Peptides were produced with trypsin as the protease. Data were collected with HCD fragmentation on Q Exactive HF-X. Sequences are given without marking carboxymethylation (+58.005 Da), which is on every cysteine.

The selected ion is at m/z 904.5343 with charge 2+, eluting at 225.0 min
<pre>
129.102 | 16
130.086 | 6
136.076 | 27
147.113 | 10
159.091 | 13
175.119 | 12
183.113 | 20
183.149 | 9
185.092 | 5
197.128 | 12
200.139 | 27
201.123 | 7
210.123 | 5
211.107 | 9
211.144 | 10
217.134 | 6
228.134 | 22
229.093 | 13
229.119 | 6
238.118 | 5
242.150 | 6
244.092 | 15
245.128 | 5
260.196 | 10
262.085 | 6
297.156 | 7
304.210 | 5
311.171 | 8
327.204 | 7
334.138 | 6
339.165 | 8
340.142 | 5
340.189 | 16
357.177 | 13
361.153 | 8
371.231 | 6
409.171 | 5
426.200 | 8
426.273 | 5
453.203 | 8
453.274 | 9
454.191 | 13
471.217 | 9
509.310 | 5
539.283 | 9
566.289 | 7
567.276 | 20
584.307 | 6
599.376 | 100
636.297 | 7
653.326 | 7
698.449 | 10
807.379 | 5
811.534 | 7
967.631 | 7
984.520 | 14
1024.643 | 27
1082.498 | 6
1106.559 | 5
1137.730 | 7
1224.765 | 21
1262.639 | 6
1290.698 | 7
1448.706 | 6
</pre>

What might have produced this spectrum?
QVENISIGGVLVPLELK
Confidence: 0.99

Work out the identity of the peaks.
- 129.102: y1-H2O+
- 130.086: y1-NH3+
- 147.113: y1+
- 183.113: int(IS-H2O)
- 183.149: int(PL-CO)
- 197.128: int(VP)
- 200.139: a2+
- 201.123: int(IS)
- 210.123: b2-H2O+
- 211.107: b2-NH3+
- 211.144: int(PL)
- 228.134: b2+
- 229.119: int(VE)
- 244.092: int(EN)
- 260.196: y2+
- 327.204: int(IGGV)
- 339.165: b3-H2O+
- 340.189: int(PLE)
- 357.177: b3+
- 371.231: y3-H2O+
- 453.203: b4-H2O+
- 453.274: int(PLEL)
- 454.191: b4-NH3+
- 471.217: b4+
- 566.289: b5-H2O+
- 567.276: b5-NH3+
- 584.307: b5+
- 599.376: y5+
- 653.326: b6-H2O+
- 698.449: y6+
- 811.534: y7+
- 967.631: y9+
- 1024.643: y10+
- 1137.730: y11+
- 1224.765: y12+

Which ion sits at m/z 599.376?
m/z 599.376 is y5+: the last 5 residues (PLELK), charge 1+.

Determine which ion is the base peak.
m/z 599.376 is assigned as y5+, that is, the last 5 residues (PLELK), charge 1+.